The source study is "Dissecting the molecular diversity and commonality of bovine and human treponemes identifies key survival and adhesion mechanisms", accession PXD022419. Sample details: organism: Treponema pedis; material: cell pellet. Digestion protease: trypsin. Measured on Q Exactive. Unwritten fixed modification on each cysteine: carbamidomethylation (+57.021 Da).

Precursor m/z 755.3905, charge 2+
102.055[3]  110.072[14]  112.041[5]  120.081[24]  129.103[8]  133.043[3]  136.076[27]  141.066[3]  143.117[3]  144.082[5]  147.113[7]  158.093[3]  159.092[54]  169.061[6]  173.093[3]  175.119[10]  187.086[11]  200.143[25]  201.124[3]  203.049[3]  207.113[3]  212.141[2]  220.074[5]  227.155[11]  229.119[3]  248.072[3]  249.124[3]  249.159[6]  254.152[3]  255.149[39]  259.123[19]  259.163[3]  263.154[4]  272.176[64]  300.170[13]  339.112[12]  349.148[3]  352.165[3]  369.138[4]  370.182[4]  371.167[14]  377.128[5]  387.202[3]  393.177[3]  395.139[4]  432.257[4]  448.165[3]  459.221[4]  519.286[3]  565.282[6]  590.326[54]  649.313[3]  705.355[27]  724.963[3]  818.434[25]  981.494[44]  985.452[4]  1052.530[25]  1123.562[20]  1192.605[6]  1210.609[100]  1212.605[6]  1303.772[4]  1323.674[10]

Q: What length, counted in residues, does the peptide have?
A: Length: 14 residues.

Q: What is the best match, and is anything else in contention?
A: WLSAAYIDASTGVR, probability 0.99

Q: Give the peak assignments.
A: 175.119 = y1, 432.257 = y4, 519.286 = y5, 590.326 = y6, 705.355 = y7, 818.434 = y8, 981.494 = y9, 1052.530 = y10, 1123.562 = y11, 1210.609 = y12, 1323.674 = y13, 300.170 = b2, 387.202 = b3, 158.093 = y1-17, 1192.605 = y12-18, 272.176 = a2, 201.124 = int. LS, 229.119 = int. ID, 393.177 = int. SAAY, 136.076 = immonium Y, 159.092 = immonium W

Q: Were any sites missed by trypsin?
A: It has none.

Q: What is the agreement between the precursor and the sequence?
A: m/z (calc) = 755.3884; error = +2.7 ppm.

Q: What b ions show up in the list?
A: b2 and b3.